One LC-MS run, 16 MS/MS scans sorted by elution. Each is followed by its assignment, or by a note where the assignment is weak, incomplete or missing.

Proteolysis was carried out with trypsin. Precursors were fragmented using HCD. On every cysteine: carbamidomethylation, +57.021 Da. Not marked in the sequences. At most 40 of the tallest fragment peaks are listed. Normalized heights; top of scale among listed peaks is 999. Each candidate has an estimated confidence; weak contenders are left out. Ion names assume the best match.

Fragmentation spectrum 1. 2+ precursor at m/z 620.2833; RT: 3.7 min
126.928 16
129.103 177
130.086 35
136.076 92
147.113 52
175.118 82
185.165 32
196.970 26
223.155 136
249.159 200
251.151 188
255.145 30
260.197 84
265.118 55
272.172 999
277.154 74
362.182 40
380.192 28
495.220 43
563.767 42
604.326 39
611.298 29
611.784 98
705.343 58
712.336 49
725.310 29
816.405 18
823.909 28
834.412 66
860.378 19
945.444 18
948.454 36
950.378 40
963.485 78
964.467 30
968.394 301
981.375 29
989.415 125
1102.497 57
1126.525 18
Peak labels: 175.118 [y1], 272.172 [y2], 860.378 [y7], 989.415 [y8], 1102.497 [y9], 251.151 [b2], 380.192 [b3], 495.220 [b4], 725.310 [b6], 968.394 [b8], 255.145 [y2-NH3], 362.182 [b3-H2O], 950.378 [b8-H2O], 223.155 [a2]
Ranking:
1. HLEDTEQN[Deamidated]PR, 99%
PTMs: deamidation on N8 | Backbone bonds with an ion: 7 of 9 | Measured neutral mass: 1238.552 Da

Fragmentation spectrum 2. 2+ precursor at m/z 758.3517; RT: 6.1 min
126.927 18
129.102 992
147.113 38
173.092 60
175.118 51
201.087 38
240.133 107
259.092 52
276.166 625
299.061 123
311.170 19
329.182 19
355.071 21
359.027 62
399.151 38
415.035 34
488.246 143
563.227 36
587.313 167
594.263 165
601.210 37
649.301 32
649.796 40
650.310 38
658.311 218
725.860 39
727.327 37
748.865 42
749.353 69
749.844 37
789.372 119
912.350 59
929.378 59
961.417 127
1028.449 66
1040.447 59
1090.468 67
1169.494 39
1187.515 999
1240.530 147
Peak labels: 175.118 [y1], 276.166 [y2], 488.246 [y4], 587.313 [y5], 789.372 [y7], 961.417 [y9], 1090.468 [y10], 1187.515 [y11], 594.263 [y11^2], 658.311 [y12^2], 201.087 [b2], 329.182 [b3], 727.327 [b7], 929.378 [b9], 1028.449 [b10], 1240.530 [b12], 1169.494 [y11-H2O], 649.301 [y12-H2O^2], 649.796 [y12-NH3^2], 311.170 [b3-H2O], 912.350 [b9-NH3], 173.092 [a2], 749.353 [precursor-H2O^2], 749.844 [precursor-NH3^2], 399.151 [internal PEGD], 601.210 [internal PEGDSD]
Ranking:
1. AEKPEGDSDVPDTR, 99%
PTMs: none | Backbone bonds with an ion: 9 of 13 | Measured neutral mass: 1514.689 Da | Specificity: one end was not made by the enzyme

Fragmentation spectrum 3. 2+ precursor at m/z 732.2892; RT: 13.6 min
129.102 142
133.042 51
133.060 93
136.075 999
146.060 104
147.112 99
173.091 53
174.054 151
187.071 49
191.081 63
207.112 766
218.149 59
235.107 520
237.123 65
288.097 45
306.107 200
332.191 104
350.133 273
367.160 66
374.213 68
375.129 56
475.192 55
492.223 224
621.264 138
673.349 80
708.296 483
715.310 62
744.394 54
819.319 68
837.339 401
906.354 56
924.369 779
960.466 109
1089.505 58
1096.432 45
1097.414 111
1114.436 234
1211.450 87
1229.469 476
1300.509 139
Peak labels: 147.112 [y1], 218.149 [y2], 332.191 [y3], 492.223 [y4], 621.264 [y5], 708.296 [y6], 837.339 [y7], 924.369 [y8], 1114.436 [y9], 1229.469 [y10], 1300.509 [y11], 235.107 [b2], 350.133 [b3], 129.102 [y1-H2O], 475.192 [y4-NH3], 906.354 [y8-H2O], 1096.432 [y9-H2O], 1097.414 [y9-NH3], 1211.450 [y10-H2O], 207.112 [a2], 187.071 [internal AD], 306.107 [internal DW[Trp->Kynurenin]], 133.042 [Imm-C(cam)], 136.075 [Imm-Y]
Ranking:
1. YADW[Trp->Kynurenin]SESECNAK, 90%
PTMs: oxidation to kynurenine on W4 | Backbone bonds with an ion: 11 of 11 | Measured neutral mass: 1462.564 Da

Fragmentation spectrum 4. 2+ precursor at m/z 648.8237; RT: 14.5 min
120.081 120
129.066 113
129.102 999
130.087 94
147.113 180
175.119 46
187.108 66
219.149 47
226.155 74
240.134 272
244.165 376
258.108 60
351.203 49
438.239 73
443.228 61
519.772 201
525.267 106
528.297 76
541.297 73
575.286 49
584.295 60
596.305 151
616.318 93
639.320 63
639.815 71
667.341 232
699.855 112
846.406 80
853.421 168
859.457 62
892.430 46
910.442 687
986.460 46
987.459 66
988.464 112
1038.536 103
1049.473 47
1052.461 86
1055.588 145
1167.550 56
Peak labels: 147.113 [y1], 351.203 [y3], 438.239 [y4], 525.267 [y5], 596.305 [y6], 667.341 [y7], 853.421 [y8], 910.442 [y9], 1038.536 [y10], 519.772 [y10^2], 584.295 [y11^2], 129.066 [b2], 258.108 [b3], 443.228 [b5], 129.102 [y1-H2O], 130.087 [y1-NH3], 892.430 [y9-H2O], 575.286 [y11-H2O^2], 639.320 [precursor-H2O^2], 639.815 [precursor-NH3^2], 120.081 [Imm-F]
Ranking:
1. GAEKGWAASSGFK via the M+1 peak, 99%
PTMs: none | Backbone bonds with an ion: 10 of 12 | Measured neutral mass: 1295.633 Da (M+1 peak)

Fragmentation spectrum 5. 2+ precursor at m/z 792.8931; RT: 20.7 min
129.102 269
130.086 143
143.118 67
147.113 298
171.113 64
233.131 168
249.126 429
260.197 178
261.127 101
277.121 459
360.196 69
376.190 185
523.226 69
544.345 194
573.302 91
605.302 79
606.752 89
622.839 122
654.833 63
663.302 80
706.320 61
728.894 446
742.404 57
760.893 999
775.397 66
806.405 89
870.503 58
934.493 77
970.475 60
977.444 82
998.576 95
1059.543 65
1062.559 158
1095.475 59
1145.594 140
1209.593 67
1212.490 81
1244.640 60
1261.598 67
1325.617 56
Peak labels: 147.113 [y1], 260.197 [y2], 544.345 [y5], 1062.559 [y10], 261.127 [b2], 360.196 [b3], 523.226 [b4], 606.752 [b11^2], 663.302 [b12^2], 129.102 [y1-H2O], 130.086 [y1-NH3], 977.444 [b9-CH4SO], 1261.598 [b12-CH4SO], 233.131 [a2], 760.893 [precursor-CH4SO^2], 376.190 [internal IVM[Dioxidation]]
Ranking:
1. M[Oxidation]IVM[Dioxidation]GSKMDGNLLK, 90%
PTMs: oxidation on M1 and dioxidation on M4 | Backbone bonds with an ion: 7 of 13 | Measured neutral mass: 1583.772 Da

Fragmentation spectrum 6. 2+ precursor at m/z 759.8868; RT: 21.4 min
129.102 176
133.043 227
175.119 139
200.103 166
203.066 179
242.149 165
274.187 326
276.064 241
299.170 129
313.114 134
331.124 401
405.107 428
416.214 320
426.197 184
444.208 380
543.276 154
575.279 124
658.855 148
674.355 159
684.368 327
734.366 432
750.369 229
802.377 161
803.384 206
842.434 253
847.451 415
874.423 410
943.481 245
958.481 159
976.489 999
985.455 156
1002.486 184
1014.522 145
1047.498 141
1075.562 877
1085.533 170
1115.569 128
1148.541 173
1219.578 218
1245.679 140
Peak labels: 734.366 [y6], 847.451 [y7], 976.489 [y8], 1075.562 [y9], 658.855 [y12^2], 203.066 [b2], 331.124 [b4], 444.208 [b5], 543.276 [b6], 129.102 [y1-H2O], 958.481 [y8-H2O], 313.114 [b4-H2O], 426.197 [b5-H2O], 416.214 [a5], 242.149 [internal AGL]
Ranking:
1. SDAGLVEISED[Methyl]NKK, 35%
2. SDAGLVEISE[Methyl]DNKK, 35%
3. SDAGLVEISEDNK[Methyl]K, 20%
Same sequence; the site is what is uncertain.
Measured neutral mass: 1517.759 Da

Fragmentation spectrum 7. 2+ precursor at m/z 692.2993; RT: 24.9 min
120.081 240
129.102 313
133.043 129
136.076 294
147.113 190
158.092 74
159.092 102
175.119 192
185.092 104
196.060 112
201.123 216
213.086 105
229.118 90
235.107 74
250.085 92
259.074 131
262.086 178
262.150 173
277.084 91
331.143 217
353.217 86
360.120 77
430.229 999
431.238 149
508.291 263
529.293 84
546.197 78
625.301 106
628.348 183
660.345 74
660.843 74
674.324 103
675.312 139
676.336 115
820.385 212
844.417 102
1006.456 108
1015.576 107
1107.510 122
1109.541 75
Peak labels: 147.113 [y1], 430.229 [y4], 529.293 [y5], 820.385 [y7], 1006.456 [y8], 1107.510 [y9], 277.084 [b2], 129.102 [y1-H2O], 213.086 [b2-CH4SO], 259.074 [b2-H2O], 360.120 [b3-H2O], 546.197 [b4-H2O], 159.092 [Imm-W]
Ranking:
1. EM[Oxidation]TWM[Dioxidation]QVPGEK, 85%
PTMs: oxidation on M2 and dioxidation on M5 | Backbone bonds with an ion: 6 of 10 | Measured neutral mass: 1382.584 Da

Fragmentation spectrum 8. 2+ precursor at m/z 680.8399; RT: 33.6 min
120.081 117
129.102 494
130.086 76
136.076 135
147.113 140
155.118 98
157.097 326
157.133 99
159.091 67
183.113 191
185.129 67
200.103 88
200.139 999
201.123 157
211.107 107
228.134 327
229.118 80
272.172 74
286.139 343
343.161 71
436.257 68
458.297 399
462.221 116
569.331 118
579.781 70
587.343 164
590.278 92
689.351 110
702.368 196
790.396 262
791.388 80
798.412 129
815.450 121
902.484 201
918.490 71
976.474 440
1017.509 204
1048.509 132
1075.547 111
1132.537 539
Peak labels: 147.113 [y1], 458.297 [y4], 587.343 [y5], 702.368 [y6], 815.450 [y7], 902.484 [y8], 1017.509 [y9], 1132.537 [y10], 228.134 [b2], 343.161 [b3], 129.102 [y1-H2O], 130.086 [y1-NH3], 569.331 [y5-H2O], 211.107 [b2-NH3], 200.139 [a2], 183.113 [internal SI-H2O], 201.123 [internal SI], 229.118 [internal LD]
Ranking:
1. NLDDSIDEPTLK via the M+1 peak, 99%
PTMs: none | Backbone bonds with an ion: 8 of 11 | Measured neutral mass: 1359.665 Da (M+1 peak)

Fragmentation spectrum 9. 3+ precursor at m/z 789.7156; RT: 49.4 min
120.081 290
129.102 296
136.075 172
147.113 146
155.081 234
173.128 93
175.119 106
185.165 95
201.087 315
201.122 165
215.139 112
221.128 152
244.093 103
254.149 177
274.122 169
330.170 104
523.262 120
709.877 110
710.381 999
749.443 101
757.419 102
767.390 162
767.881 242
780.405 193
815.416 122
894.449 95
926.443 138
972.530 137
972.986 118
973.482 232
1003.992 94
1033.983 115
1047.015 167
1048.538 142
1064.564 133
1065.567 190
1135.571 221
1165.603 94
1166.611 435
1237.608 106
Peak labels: 147.113 [y1], 1048.538 [y9], 1135.571 [y10], 1033.983 [y19^2], 201.087 [b2], 129.102 [y1-H2O], 815.416 [y15-NH3^2], 120.081 [Imm-F]
Ranking:
1. AEVSQ[Deamidated]GM[Oxidation]LPEATSPGSLEDRFK via the M+1 peak, 45%
2. AEVSQGM[Oxidation]LPEATSPGSLEDRFK via the M+2 peak, 35%
The 1 Da shift has two readings: isotope or deamidation.
Measured neutral mass: 2366.125 Da (M+1 peak)

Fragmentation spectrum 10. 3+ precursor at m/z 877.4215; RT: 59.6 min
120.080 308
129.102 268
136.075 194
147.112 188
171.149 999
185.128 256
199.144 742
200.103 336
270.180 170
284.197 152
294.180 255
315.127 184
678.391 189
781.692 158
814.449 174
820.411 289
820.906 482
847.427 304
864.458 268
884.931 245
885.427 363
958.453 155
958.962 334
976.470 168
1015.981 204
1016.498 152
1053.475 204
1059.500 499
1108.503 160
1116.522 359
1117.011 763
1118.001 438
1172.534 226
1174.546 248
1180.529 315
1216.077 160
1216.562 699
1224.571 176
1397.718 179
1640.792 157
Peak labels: 147.112 [y1], 294.180 [y2], 678.391 [y5], 864.458 [y7], 1397.718 [y12], 1640.792 [y15], 820.906 [y15^2], 885.427 [y16^2], 958.962 [y17^2], 1015.981 [y18^2], 1059.500 [y19^2], 1117.011 [y20^2], 1216.562 [y22^2], 199.144 [b2], 270.180 [b3], 129.102 [y1-H2O], 847.427 [y7-NH3], 1108.503 [y20-NH3^2], 1172.534 [y21-NH3^2], 171.149 [a2], 200.103 [internal AQ], 120.080 [Imm-F]
Ranking:
1. VVAQDSNFEGADFTN[Deamidated]AVADRVEFK, 85%
PTMs: deamidation on N15 | Backbone bonds with an ion: 13 of 23 | Measured neutral mass: 2629.243 Da

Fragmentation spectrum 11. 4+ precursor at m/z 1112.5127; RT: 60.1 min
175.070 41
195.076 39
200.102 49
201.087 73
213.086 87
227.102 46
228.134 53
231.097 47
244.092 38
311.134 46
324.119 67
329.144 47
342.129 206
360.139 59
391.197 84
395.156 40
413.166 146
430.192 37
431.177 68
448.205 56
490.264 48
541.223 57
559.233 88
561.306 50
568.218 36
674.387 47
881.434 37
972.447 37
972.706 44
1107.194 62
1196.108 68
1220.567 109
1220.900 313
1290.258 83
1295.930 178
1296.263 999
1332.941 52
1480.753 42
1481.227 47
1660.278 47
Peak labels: 881.434 [y8], 1196.108 [y21^2], 1481.227 [y26^2], 1660.278 [y30^2], 1107.194 [y30^3], 1220.900 [y33^3], 1296.263 [y35^3], 231.097 [b2], 360.139 [b3], 431.177 [b4], 559.233 [b5], 213.086 [b2-H2O], 342.129 [b3-H2O], 413.166 [b4-H2O], 541.223 [b5-H2O], 200.102 [internal AQ], 201.087 [internal EA], 227.102 [internal PE], 228.134 [internal LN], 244.092 [internal GGE], 311.134 [internal EAQ-H2O], 329.144 [internal EAQ], 430.192 [internal TEAQ]
Ranking:
1. ETEAQPEPEDGGEDGREEVPVIELSDEQ[Deamidated]KEQILNSGEFSK via the M+2 peak, 25%
2. ETEAQPEPEDGGEDGREEVPVIELSDEQKEQ[Deamidated]ILNSGEFSK via the M+2 peak, 25%
3. ETEAQPEPEDGGEDGREEVPVIELSDEQKEQILN[Deamidated]SGEFSK via the M+2 peak, 5%
Measured neutral mass: 4446.022 Da (M+2 peak)

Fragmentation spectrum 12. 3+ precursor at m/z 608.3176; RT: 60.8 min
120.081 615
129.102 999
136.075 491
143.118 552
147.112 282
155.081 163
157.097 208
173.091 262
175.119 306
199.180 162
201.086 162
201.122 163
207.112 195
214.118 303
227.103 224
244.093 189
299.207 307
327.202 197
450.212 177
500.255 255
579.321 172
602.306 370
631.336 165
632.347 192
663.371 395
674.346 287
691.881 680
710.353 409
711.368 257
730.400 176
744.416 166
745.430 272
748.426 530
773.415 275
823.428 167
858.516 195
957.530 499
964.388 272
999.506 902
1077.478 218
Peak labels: 175.119 [y1], 674.346 [y5], 773.415 [y6], 999.506 [y8], 500.255 [y8^2], 710.353 [b6], 602.306 [precursor-NH3^3], 120.081 [Imm-F]
Ranking:
1. TKFSM[Oxidation]VIPEVEEQLR via the M+1 peak, 80%
Measured neutral mass: 1821.931 Da (M+1 peak)

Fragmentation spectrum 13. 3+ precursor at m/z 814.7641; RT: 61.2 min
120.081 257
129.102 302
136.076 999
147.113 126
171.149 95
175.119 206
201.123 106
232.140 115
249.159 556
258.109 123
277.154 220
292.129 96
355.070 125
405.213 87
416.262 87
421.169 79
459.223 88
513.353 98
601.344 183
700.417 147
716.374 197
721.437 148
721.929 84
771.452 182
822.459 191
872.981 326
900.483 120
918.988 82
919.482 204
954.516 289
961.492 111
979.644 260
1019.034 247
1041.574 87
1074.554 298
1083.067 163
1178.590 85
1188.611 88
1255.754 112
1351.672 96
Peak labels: 175.119 [y1], 513.353 [y4], 979.644 [y8], 1255.754 [y10], 721.437 [y12^2], 822.459 [y14^2], 872.981 [y15^2], 954.516 [y16^2], 1019.034 [y17^2], 1083.067 [y18^2], 277.154 [b2], 405.213 [b3], 1074.554 [y18-NH3^2], 249.159 [a2], 258.109 [internal QE], 292.129 [internal YQ], 421.169 [internal YQE], 120.081 [Imm-F], 136.076 [Imm-Y]
Ranking:
1. LYQEYTSDSVFEPLKQPIKR via the M+1 peak, 99%
PTMs: none | Backbone bonds with an ion: 10 of 19 | Measured neutral mass: 2441.270 Da (M+1 peak)

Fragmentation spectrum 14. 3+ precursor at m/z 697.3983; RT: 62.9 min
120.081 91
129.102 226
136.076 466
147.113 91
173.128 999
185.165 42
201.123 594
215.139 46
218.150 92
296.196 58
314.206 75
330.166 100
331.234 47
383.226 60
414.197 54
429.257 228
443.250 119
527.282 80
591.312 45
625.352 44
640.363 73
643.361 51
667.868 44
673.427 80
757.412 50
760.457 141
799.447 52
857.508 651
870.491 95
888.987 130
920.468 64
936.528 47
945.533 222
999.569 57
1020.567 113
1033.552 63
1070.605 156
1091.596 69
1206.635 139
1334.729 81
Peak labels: no assignments
Ranking: no reliable match
Measured neutral mass: 2089.173 Da

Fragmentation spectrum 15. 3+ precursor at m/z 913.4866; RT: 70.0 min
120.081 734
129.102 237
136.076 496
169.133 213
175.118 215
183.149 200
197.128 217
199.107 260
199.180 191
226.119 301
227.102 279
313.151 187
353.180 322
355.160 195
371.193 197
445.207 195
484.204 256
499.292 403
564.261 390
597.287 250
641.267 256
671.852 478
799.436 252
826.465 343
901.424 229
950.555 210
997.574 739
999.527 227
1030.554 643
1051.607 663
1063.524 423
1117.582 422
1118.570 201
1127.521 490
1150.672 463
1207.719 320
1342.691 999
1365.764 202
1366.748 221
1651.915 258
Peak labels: 997.574 [y9], 499.292 [y9^2], 1207.719 [y11], 1651.915 [y15], 826.465 [y15^2], 129.102 [y1-H2O], 313.151 [internal PSQ], 371.193 [internal VSPS], 445.207 [internal PFAE], 120.081 [Imm-F], 136.076 [Imm-Y]
Ranking:
1. EAYN[Deamidated]GPVIEIPFAEPIPVVSPSQRK, 60%
Measured neutral mass: 2737.438 Da

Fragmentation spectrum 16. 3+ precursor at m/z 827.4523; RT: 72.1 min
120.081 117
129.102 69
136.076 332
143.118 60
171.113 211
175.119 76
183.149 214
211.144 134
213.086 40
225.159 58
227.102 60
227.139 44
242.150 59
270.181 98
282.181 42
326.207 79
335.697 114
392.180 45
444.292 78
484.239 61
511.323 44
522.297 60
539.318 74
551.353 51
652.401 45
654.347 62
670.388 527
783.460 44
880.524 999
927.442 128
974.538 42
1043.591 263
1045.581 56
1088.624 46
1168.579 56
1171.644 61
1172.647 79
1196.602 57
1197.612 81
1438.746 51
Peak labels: 175.119 [y1], 444.292 [y4], 670.388 [y6], 335.697 [y6^2], 880.524 [y8], 1043.591 [y9], 522.297 [y9^2], 171.113 [b2], 270.181 [b3], 551.353 [b6], 143.118 [a2], 183.149 [internal PL-CO], 211.144 [internal PL], 227.102 [internal PE], 282.181 [internal PLA], 136.076 [Imm-Y]
Ranking:
1. VAVPLAVGVDASDLQ[Deamidated]YPIPEGVLR via the M+1 peak, 45%
2. VAVPLAVGVDASDLQYPIPEGVLR via the M+2 peak, 45%
The 1 Da shift has two readings: isotope or deamidation.
Measured neutral mass: 2479.335 Da (M+1 peak)